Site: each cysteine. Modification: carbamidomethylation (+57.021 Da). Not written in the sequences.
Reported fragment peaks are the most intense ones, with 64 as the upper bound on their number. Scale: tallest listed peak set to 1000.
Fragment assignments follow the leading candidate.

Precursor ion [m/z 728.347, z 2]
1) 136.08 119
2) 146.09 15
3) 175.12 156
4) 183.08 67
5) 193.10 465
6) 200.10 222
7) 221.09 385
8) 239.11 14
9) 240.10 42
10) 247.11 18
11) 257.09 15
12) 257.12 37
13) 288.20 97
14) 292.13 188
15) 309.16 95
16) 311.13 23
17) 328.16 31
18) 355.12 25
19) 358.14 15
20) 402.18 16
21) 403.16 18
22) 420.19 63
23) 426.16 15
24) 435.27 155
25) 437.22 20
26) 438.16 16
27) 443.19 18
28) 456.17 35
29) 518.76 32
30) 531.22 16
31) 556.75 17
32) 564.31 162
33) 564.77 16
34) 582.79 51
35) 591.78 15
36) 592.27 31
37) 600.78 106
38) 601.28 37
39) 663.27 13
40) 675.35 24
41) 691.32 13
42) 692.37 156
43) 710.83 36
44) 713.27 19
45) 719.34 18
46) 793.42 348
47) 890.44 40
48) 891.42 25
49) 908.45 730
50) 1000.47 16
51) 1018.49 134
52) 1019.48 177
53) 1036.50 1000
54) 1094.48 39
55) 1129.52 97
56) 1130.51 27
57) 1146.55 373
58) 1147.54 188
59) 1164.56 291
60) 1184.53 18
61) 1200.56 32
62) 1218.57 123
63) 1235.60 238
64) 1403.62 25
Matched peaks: 175.12 = y1 +R, 288.20 = y2 +L, 435.27 = y3 +F, 564.31 = y4 +E, 692.37 = y5 +Q, 793.42 = y6 +T, 908.45 = y7 +D, 1036.50 = y8 +Q, 518.76 = y8 2+, 1164.56 = y9 +Q, 582.79 = y9 2+, 1235.60 = y10 +A, 221.09 = b2 +GY, 292.13 = b3 +A, 420.19 = b4 +Q, 663.27 = b6 +QD, 675.35 = y5-NH3, 890.44 = y7-H2O, 891.42 = y7-NH3, 1018.49 = y8-H2O, 1019.48 = y8-NH3, 1146.55 = y9-H2O, 1147.54 = y9-NH3, 1218.57 = y10-NH3, 691.32 = y11-NH3 2+, 402.18 = b4-H2O, 403.16 = b4-NH3, 531.22 = b5-NH3, 193.10 = a2, 719.34 = parent-H2O 2+, 200.10 = internal AQ, 257.12 = internal QQ, 328.16 = internal AQQ, 136.08 = imm(Y)
Best hit: GYAQQDTQEFLR
Certainty: 99%
Not ruled out: none found
PTMs: none
Explained intensity: 86%
Cleavages seen: 10 of 11
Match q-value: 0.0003
Source protein: Ubiquitin carboxyl-terminal hydrolase 20 (USP20, Q9Y2K6)
Location: 226-237
Observed mass: 1454.679 Da
Order taken from the database: G1-Y2

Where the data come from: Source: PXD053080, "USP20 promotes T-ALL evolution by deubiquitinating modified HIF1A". Taxon: Homo sapiens. Proteins were digested with trypsin. Note that the instrument was Orbitrap Exploris 480. Fragment m/z values are singly charged equivalents where a charge could be assigned, and as recorded otherwise.